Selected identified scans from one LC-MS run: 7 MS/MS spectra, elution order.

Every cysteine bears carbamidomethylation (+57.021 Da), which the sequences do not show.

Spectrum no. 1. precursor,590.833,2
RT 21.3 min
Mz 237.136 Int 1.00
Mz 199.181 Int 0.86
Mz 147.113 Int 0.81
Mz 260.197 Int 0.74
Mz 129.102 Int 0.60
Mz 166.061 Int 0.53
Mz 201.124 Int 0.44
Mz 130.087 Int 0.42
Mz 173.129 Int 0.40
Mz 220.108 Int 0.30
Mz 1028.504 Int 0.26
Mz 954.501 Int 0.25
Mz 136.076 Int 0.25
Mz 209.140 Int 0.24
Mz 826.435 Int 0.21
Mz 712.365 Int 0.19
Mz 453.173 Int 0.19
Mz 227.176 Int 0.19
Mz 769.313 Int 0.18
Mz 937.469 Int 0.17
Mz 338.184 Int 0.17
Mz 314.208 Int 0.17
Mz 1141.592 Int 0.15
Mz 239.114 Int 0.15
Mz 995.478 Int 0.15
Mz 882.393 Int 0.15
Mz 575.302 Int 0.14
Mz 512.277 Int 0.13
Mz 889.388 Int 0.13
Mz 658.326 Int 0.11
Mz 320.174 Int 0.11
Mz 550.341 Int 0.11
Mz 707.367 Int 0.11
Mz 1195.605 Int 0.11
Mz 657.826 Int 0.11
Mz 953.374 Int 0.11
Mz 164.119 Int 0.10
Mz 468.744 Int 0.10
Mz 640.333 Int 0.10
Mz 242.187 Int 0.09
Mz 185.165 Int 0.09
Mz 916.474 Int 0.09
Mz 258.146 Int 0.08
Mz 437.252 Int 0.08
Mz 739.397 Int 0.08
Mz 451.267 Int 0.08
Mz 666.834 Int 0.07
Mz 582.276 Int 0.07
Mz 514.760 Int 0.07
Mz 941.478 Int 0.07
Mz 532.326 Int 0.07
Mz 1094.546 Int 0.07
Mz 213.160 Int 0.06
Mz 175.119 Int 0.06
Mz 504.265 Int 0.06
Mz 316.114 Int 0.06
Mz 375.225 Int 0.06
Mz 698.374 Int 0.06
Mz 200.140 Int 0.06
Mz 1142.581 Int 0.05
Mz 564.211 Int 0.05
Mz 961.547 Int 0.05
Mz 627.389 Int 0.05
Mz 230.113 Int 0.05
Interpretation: LIQSVQTYTK
Certainty: 99%
Other contenders: none
Modifications: none; Cleavages seen: 6 of 9; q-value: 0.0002
Peak annotations: y1 (147.113) | y4 (512.277) | y5 (640.333) | y6 (739.397) | y7 (826.435) | y8 (954.501) | b2 (227.176) | y1-H2O (129.102) | y1-NH3 (130.087) | y8-NH3 (937.469) | y8-H2O^2 (468.744) | b8-NH3 (916.474) | a2 (199.181) | imm(Y) (136.076)

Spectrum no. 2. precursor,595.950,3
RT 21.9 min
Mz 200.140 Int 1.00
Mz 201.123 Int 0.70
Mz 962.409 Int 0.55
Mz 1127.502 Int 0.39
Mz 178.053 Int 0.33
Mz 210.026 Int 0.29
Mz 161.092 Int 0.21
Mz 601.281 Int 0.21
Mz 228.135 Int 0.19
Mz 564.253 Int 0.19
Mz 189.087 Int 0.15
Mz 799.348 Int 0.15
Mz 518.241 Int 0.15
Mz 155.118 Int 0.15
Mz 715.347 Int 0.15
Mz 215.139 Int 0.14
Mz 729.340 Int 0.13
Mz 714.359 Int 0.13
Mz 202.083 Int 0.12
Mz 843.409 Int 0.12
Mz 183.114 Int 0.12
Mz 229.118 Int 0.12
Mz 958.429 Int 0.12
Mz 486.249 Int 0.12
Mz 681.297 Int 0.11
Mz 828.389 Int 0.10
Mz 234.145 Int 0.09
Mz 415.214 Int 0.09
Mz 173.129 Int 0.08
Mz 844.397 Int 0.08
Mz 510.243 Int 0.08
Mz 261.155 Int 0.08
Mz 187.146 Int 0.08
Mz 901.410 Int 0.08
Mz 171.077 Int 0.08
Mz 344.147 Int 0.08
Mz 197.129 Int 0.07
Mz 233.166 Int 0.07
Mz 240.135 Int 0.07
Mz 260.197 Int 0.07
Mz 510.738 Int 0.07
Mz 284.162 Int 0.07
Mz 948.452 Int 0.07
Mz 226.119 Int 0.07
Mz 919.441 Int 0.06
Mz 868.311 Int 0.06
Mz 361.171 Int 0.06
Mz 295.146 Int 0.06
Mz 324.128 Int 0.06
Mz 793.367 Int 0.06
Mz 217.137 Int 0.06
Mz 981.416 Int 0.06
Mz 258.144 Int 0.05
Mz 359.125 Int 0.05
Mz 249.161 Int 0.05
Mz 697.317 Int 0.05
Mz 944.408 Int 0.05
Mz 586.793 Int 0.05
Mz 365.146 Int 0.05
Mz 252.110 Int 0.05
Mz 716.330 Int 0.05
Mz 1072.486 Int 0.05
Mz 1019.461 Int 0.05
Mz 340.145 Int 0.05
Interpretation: DIEKENVDEIDAHMK
Certainty: 99%
Other contenders: none
Modifications: none; Cleavages seen: 8 of 14; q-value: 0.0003
Peak annotations: y3 (415.214) | y5 (601.281) | y6 (714.359) | y7 (843.409) | y8 (958.429) | b2 (229.118) | b4 (486.249) | b6 (729.340) | b9 (1072.486) | b3-H2O (340.145) | a2 (201.123) | int DAH (324.128) | int VDE (344.147)

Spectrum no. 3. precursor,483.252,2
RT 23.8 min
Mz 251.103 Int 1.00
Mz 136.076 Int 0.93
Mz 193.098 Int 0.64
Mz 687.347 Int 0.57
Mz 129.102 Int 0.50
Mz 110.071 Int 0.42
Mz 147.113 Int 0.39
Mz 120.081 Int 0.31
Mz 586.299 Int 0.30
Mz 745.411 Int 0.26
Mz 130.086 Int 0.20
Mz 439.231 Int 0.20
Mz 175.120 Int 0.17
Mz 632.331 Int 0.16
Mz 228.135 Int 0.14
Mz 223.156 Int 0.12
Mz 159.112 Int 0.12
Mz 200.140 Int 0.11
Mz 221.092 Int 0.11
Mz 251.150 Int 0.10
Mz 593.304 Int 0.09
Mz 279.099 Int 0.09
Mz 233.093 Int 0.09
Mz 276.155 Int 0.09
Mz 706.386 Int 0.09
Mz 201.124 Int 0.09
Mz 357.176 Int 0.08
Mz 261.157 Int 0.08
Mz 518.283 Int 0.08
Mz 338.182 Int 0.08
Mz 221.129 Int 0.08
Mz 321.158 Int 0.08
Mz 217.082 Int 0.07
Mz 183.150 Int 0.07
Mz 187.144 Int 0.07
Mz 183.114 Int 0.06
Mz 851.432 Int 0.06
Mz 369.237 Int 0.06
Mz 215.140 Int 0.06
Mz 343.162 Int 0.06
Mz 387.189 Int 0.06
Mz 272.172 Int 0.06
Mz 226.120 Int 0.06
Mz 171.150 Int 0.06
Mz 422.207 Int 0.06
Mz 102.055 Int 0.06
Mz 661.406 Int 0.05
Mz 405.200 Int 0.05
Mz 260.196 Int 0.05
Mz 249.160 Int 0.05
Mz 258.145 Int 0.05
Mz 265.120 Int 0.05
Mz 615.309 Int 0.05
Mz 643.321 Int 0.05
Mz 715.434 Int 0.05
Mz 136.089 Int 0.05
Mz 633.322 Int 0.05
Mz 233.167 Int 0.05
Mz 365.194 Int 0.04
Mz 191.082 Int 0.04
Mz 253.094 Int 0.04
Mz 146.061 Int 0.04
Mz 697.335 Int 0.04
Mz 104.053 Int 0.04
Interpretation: GYLNLEEK
Certainty: 99%
Other contenders: none
Modifications: none; Cleavages seen: 6 of 7; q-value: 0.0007
Peak annotations: y1 (147.113) | y2 (276.155) | y3 (405.200) | y4 (518.283) | y5 (632.331) | y6 (745.411) | b2 (221.092) | y1-H2O (129.102) | y1-NH3 (130.086) | y2-H2O (258.145) | y3-H2O (387.189) | a2 (193.098) | int NLE (357.176) | imm(E) (102.055) | imm(Y) (136.076)

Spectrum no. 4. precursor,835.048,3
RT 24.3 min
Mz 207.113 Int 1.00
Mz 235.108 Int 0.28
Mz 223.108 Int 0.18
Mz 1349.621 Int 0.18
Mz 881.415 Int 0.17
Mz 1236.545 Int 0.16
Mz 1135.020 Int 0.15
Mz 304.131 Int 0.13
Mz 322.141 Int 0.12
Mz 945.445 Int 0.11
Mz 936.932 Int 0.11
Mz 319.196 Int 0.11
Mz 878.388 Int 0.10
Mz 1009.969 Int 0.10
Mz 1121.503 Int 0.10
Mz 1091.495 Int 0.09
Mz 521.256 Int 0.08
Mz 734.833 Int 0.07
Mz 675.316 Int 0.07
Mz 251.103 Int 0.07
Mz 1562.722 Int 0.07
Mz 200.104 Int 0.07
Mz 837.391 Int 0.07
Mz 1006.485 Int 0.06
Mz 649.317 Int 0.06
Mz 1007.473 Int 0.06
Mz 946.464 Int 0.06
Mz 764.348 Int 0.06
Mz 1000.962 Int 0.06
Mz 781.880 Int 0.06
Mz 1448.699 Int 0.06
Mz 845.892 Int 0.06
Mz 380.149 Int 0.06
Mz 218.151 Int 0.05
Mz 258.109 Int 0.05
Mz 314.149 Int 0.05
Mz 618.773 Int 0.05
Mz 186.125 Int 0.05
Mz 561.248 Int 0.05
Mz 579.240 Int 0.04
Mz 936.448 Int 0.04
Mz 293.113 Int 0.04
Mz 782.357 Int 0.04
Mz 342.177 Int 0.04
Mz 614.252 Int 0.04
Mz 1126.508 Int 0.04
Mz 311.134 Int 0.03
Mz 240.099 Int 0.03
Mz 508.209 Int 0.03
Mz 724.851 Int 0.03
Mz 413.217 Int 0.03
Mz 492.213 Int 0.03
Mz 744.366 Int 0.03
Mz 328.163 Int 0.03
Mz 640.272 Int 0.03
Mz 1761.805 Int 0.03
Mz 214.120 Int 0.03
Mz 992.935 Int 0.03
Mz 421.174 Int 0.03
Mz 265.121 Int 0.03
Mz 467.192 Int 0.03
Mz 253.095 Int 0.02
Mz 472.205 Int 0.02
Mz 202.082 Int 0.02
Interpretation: SFSYEQAQNVIDDKNDQSDTAK
Certainty: 99%
Other contenders: none
Modifications: none; Cleavages seen: 18 of 21; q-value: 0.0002
Peak annotations: y2 (218.151) | y3 (319.196) | y5 (521.256) | y6 (649.317) | y7 (764.348) | y8 (878.388) | y9 (1006.485) | y10 (1121.503) | y10^2 (561.248) | y11 (1236.545) | y11^2 (618.773) | y12 (1349.621) | y12^2 (675.316) | y13 (1448.699) | y13^2 (724.851) | y14 (1562.722) | y14^2 (781.880) | y15^2 (845.892) | y16 (1761.805) | y16^2 (881.415) | y17^2 (945.445) | y18^2 (1009.969) | y19^2 (1091.495) | y20^2 (1135.020) | b2 (235.108) | b3 (322.141) | b5 (614.252) | y15-NH3^2 (837.391) | y17-H2O^2 (936.448) | y17-NH3^2 (936.932) | y18-H2O^2 (1000.962) | y20-NH3^2 (1126.508) | b3-H2O (304.131) | b4-H2O (467.192) | a2 (207.113) | int NV-CO (186.125) | int QA (200.104) | int NV (214.120) | int SY-CO (223.108) | int EQ-H2O (240.099) | int SY (251.103) | int EQ (258.109) | int YE-CO (265.121) | int YE (293.113) | int AQN (314.149) | int QAQ (328.163) | int QNV (342.177) | int SYE (380.149) | int AQNV (413.217) | int YEQ (421.174) | int YEQA (492.213) | int SYEQ (508.209)

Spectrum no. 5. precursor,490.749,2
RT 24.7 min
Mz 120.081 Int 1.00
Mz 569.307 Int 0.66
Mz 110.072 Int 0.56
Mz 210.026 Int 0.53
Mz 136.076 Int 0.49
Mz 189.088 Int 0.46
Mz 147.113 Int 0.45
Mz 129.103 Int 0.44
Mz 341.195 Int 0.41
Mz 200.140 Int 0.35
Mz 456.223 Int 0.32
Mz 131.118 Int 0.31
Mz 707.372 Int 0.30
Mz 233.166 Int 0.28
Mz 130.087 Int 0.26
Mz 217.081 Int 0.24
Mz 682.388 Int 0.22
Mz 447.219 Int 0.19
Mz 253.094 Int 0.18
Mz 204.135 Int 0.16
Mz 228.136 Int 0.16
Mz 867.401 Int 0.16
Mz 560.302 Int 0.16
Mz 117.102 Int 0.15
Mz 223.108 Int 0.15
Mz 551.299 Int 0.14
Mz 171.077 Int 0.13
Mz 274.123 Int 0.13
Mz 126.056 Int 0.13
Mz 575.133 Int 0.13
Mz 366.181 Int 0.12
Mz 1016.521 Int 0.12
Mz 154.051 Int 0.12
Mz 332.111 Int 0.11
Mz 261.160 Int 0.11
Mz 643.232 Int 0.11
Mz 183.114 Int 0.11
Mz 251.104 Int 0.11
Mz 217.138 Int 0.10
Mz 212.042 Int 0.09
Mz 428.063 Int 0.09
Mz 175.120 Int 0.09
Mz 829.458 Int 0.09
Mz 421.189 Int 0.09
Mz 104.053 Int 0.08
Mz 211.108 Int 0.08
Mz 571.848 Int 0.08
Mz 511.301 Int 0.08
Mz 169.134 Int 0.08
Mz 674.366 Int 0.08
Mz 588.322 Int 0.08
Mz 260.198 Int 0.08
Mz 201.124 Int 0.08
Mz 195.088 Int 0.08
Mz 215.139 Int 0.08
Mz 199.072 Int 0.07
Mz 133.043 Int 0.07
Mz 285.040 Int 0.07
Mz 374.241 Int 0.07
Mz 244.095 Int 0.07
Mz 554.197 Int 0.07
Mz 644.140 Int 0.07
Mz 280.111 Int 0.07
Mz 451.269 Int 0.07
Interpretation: LCFIGNEK
Certainty: 99%
Other contenders: none
Modifications: only the fixed ones; Cleavages seen: 5 of 7; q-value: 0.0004
Peak annotations: y1 (147.113) | y4 (447.219) | y5 (560.302) | y6 (707.372) | y7 (867.401) | b2 (274.123) | b3 (421.189) | y1-H2O (129.103) | y1-NH3 (130.087) | imm(F) (120.081) | imm(C(cam)) (133.043)
Likely interfering peptide: VQNINDLYHNIK/3 at m/z 490.93, with b2 (228.136) | y2 (260.198) | y3 (374.241) | y4 (511.301) | b5 (569.307) | y8 (1016.521)

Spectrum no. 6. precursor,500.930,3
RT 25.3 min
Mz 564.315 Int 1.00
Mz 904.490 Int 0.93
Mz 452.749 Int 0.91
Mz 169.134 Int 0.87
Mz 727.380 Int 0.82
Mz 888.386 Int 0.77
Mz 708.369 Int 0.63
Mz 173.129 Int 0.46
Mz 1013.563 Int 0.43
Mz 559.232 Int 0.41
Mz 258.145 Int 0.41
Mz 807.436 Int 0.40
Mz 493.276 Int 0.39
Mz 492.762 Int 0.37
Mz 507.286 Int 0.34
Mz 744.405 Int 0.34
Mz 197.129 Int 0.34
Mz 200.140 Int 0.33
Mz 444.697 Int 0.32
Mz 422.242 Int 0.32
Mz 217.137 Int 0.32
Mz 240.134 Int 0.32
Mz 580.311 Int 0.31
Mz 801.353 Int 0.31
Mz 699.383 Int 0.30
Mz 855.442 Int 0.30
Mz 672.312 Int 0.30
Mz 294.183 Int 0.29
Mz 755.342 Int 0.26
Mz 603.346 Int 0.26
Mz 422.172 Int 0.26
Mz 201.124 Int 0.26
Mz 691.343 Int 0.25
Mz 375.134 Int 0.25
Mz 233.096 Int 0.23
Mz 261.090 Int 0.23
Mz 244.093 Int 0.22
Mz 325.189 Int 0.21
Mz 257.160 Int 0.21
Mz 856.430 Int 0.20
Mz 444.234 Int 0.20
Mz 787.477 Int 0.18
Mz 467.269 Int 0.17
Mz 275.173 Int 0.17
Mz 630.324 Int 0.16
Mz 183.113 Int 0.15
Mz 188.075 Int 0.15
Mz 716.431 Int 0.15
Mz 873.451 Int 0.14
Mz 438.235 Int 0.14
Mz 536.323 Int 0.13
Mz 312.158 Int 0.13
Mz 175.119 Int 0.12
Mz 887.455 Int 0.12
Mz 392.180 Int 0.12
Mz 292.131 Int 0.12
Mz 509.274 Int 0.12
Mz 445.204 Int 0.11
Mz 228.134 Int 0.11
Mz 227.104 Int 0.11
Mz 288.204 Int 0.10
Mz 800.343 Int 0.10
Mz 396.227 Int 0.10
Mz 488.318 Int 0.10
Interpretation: MENIPEALDVNKK
Certainty: 90%
Other contenders: none
Modifications: none; Cleavages seen: 6 of 12; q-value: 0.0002
Peak annotations: y4 (488.318) | y5 (603.346) | y6 (716.431) | y9 (1013.563) | y9^2 (507.286) | b2 (261.090) | b3 (375.134) | a2 (233.096)

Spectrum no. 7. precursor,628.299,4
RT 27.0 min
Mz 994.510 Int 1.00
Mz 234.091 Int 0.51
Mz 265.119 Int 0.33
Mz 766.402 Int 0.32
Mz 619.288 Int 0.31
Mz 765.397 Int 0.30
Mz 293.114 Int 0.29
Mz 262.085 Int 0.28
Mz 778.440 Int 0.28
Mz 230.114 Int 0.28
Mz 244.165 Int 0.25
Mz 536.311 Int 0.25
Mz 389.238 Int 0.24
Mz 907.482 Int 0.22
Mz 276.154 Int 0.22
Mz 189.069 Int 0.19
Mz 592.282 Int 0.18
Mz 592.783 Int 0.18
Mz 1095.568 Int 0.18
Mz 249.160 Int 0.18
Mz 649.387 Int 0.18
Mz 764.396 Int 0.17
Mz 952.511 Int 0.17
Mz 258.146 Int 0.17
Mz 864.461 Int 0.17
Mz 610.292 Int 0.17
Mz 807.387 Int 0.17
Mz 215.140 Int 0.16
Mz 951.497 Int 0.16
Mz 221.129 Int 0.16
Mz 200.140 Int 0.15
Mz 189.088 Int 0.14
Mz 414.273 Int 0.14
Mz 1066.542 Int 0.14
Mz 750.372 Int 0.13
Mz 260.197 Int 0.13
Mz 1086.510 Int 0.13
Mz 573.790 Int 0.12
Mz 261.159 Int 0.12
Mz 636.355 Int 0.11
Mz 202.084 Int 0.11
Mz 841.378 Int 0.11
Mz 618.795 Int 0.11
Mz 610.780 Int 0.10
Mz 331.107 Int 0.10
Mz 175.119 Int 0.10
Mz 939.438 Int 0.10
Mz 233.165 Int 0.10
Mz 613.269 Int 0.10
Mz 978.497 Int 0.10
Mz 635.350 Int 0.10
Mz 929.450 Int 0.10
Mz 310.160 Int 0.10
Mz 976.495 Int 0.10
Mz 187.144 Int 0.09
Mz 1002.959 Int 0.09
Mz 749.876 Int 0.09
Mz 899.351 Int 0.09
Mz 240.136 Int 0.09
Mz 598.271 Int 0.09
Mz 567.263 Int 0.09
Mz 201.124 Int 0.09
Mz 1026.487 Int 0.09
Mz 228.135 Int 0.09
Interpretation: YELTFNEDSEIHEVKDDGEIK
Certainty: 90%
Other contenders: none
Modifications: none; Cleavages seen: 5 of 20; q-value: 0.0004
Peak annotations: y2 (260.197) | y3 (389.238) | y13^2 (749.876) | y14^2 (807.387) | b2 (293.114) | a2 (265.119) | y13^2 iso1 (750.372)

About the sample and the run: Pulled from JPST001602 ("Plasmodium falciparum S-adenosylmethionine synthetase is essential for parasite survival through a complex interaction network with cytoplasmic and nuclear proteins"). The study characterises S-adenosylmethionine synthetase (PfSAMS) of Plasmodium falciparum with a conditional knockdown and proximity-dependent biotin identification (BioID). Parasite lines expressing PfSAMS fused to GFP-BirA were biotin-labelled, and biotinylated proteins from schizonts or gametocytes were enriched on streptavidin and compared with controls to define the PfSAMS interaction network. Sample conditions: organism: Plasmodium falciparum; strain: NF54; extract: streptavidin pull-down of biotinylated proteins; method: nanoLC-MS/MS Orbitrap Exploris 480 DDA positive mode. The proteins had been digested by trypsin. Dissociation method: HCD.